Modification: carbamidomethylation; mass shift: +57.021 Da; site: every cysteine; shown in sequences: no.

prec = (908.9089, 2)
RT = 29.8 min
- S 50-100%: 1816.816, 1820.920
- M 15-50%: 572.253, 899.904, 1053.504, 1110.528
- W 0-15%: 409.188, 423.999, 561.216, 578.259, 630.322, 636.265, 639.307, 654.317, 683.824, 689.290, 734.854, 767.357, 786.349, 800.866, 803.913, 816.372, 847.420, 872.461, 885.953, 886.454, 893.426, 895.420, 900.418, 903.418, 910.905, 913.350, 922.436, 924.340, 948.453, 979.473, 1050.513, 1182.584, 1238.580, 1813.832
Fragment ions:
- y3, 409.188
- y4, 572.253
- b6, 636.265
- y13++, 683.824
- b7-H2O, 689.290
- y6, 786.349
- parent-H2O++, 899.904
- y9, 1053.504
- y10, 1110.528
- y12, 1238.580
- parent, 1816.816
Top candidate: GEYTQGAGPGIDVYSM[Oxidation]R (99%)
Modified residues: oxidation on M16 | Chemical formula: C77H117N21O28S | Monoisotopic mass: 1815.8098 Da | Mass error: -3.6 ppm | Cleavages seen: 8 of 16

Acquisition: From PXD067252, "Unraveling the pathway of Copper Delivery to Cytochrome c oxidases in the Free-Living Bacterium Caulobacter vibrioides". The biological material was derived from Caulobacter vibrioides NA1000. Recorded for this sample: strain: NA1000; material: whole cells. Protein digestion was performed with trypsin. Mass spectrometer: timsTOF Pro.